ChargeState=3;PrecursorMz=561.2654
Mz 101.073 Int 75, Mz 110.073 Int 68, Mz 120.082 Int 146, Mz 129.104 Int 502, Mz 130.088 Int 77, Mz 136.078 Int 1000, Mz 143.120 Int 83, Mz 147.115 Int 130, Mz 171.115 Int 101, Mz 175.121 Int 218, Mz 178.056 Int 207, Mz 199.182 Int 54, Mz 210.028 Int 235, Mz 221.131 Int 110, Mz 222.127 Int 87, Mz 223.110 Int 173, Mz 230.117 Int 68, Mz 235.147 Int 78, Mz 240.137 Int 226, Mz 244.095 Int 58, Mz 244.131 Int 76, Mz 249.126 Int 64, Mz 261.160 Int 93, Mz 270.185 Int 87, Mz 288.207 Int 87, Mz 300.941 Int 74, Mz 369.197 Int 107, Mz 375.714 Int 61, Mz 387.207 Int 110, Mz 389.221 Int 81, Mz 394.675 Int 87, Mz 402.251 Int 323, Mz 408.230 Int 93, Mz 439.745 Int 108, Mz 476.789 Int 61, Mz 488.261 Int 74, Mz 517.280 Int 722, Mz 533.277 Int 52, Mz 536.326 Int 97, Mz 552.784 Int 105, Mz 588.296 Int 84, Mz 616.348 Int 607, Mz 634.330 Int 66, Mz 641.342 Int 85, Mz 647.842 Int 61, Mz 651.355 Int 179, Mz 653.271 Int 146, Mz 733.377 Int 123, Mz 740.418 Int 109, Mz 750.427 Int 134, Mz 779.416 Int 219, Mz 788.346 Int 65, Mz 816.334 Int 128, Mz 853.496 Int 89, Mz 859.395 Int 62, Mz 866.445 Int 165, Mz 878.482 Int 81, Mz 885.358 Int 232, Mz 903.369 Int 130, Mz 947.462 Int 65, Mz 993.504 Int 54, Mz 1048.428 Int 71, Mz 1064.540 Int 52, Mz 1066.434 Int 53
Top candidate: NTHGADGYSYVDLNR (0.99)
PTMs: none | Chemical formula: C71H104N22O26 | Error: +14.9 ppm | Explained intensity: 45% | Bonds covered: 7 of 14 | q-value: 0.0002 | Observed mass: 1680.774 Da
Peaks accounted for: 110.07 imm. H, 136.08 imm. Y, 175.12 y1, 244.10 int(GAD), 402.25 y3, 517.28 y4, 616.35 y5, 653.27 b7, 779.42 y6, 788.35 a8, 816.33 b8, 866.45 y7, 885.36 b9-H2O, 903.37 b9, 1048.43 b10-H2O, 1066.43 b10

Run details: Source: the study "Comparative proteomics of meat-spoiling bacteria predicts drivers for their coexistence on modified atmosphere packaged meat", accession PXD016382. The sample: material: bacterial cells; medium: meat simulation medium; time: exponential growth phase. Proteins were cut into peptides with trypsin. Note that the data were acquired on Q Exactive HF-X with HCD fragmentation.